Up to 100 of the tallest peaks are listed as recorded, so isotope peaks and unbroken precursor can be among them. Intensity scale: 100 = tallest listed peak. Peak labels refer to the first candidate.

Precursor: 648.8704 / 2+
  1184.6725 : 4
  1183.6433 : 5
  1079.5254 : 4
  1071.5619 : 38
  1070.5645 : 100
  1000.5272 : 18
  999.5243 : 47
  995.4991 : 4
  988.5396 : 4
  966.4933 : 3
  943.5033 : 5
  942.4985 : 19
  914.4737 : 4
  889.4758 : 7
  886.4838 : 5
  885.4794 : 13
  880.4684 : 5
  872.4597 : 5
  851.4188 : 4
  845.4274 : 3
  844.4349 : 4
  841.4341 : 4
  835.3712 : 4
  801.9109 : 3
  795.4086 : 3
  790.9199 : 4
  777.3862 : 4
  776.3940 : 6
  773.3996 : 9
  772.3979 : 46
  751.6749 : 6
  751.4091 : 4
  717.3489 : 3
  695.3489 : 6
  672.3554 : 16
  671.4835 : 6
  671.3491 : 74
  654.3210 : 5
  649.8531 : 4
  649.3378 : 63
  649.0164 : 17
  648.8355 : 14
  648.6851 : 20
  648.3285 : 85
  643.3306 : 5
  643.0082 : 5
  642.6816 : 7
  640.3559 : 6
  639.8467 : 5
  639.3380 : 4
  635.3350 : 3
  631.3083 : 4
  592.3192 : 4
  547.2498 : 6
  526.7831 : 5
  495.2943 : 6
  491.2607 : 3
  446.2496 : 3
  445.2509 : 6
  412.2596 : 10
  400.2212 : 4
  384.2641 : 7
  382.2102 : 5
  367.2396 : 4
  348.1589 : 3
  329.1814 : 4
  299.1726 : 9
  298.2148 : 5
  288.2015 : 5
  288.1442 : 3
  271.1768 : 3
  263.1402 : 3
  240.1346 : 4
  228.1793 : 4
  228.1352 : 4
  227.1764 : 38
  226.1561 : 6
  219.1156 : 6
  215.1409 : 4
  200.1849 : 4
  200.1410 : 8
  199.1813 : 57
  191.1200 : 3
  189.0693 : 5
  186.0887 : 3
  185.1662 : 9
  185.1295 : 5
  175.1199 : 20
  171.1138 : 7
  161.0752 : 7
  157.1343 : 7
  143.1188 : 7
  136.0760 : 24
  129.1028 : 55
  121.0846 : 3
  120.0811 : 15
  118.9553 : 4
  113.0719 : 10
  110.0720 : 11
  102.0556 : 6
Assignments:
mz,ion
175.1199,y1+ +R
445.2509,y4+ +NVG
671.3491,y6+ +PE
772.3979,y7+ +T
885.4794,y8+ +L
942.4985,y9+ +G
999.5243,y10+ +G
1070.5645,y11+ +A
1183.6433,y12+ +L
592.3192,y12++
227.1764,b2+ +IL
298.2148,b3+ +A
412.2596,b5+ +GG
654.3210,y6-NH3+
491.2607,y10-H2O++
526.7831,y11-H2O++
199.1813,a2+
384.2641,a5+
640.3559,precursor-NH3++
143.1188,internal GL-CO
157.1343,internal LA-CO
171.1138,internal GL
185.1295,internal LA
186.0887,internal AGG
215.1409,internal LT
228.1352,internal GGL
299.1726,internal LAGG
329.1814,internal GGLT
102.0556,imm E
200.1849,a2+ 13C
228.1793,b2+ 13C
672.3554,y6+ 13C
773.3996,y7+ 13C
886.4838,y8+ 13C
943.5033,y9+ 13C
1000.5272,y10+ 13C
1071.5619,y11+ 13C
ID: ILAGGLTPENVGR
Probability: 99%
Modifications: none; Chemical formula: C56H97N17O18; Calculated monoisotopic mass: 1295.7197 Da; Intensity explained: 53%; Cleavages seen: 9 of 12; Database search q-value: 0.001; From protein: N-(5'-phosphoribosyl)anthranilate isomerase (trpF, A0A1M6HGQ9); Protein positions: 152-164; Precursor neutral mass: 1295.726 Da; Peptide ends: one end was not made by the enzyme; Order not fixed by the main ion series: P8-E9, N10-G12

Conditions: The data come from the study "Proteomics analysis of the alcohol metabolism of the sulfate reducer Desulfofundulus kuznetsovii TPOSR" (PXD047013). Sampled organism(s): Desulfofundulus sp. TPOSR. Sample conditions: strain: TPOSR (DSM 110707); genome: GCF_011393055.1; material: cells; treatment: lactate (20 mM) as electron donor; time: mid-exponential phase. The proteins had been digested by trypsin. Fragmentation by HCD; spectra measured on Orbitrap Exploris 480.